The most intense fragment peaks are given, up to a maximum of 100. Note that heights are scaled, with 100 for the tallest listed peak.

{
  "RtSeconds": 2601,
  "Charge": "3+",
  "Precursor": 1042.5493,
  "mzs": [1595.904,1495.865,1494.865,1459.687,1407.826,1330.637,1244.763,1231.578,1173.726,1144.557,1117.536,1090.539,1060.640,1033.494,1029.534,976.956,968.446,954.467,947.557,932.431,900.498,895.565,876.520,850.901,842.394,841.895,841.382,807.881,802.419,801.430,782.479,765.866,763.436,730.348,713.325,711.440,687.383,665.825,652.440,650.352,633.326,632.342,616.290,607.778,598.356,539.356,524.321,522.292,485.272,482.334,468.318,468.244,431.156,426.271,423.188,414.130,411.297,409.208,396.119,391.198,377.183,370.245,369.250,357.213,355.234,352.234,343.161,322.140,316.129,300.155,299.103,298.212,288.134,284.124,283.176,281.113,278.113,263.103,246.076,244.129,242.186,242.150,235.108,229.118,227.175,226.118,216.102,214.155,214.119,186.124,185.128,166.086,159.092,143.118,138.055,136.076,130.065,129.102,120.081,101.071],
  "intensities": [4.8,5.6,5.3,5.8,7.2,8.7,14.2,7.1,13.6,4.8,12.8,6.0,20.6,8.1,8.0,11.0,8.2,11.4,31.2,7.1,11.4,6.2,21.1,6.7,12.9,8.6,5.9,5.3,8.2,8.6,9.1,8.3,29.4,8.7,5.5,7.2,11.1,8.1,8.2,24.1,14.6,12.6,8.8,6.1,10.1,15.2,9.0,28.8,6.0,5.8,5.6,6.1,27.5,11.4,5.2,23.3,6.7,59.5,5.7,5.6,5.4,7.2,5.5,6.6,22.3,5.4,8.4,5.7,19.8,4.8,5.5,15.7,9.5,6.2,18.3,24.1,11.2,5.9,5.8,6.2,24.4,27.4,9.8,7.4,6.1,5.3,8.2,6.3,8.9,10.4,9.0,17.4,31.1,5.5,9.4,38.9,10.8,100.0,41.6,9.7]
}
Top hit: WEDPGKQLYNVEATSYALLALLQLKDF, confident
Error: +4.5 ppm | Matched intensity: 74% | Bonds covered: 23 of 26
Peak identities: Q immonium (101.071); F immonium (120.081); Y immonium (136.076); W immonium (159.092); y1 (166.086); int(AL) (185.128); int(GK) (186.124); int(NV) (214.119); int(QL-CO) (214.155); int(LL) (227.175); int(VE) (229.118); int(YA) (235.108); int(QL) (242.150); int(LK) (242.186); int(KD) (244.129); y2-H2O (263.103); int(YN) (278.113); y2 (281.113); int(PGK) (283.176); a2 (288.134); int(ALL) (298.212); int(VEA) (300.155); b2 (316.129); int(SYA) (322.140); int(NVE) (343.161); int(LLQ) (355.234); int(LKD) (357.213); int(ALLA) (369.250); int(KQL) (370.245); int(YNV) (377.183); y3-H2O (391.198); y3 (409.208); int(LLAL) (411.297); int(ATSY) (423.188); int(ALLQ) (426.271); b3 (431.156); int(LLQL) (468.318); int(QLKD) (485.272); y4 (522.292); int(PGKQL) (524.321); b10-NH3++ (607.778); b10++ (616.290); y5-H2O (632.342); y5-NH3 (633.326); y5 (650.352); b11++ (665.825); int(PGKQLY) (687.383); b6 (713.325); b12++ (730.348); y6 (763.436); b13++ (765.866); b14-NH3++ (807.881); b7 (841.382); b15-H2O++ (850.901); y7 (876.520); b16-H2O++ (932.431); y8 (947.557); b8 (954.467); b17-NH3++ (968.446); b17++ (976.956); b18++ (1033.494); y9 (1060.640); b9 (1117.536); y10 (1173.726); b10 (1231.578); y11 (1244.763); b11 (1330.637); y12 (1407.826); b12 (1459.687); y13 (1494.865); y13 M+1 (1495.865); y14 (1595.904)

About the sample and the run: The sample is from Homo sapiens. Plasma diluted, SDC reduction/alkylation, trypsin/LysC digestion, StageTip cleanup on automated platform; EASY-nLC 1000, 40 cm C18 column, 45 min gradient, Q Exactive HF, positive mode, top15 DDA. Sample details: material: blood plasma; clinical group: obesity; extract: undepleted plasma digest. MS/MS fragmentation: HCD.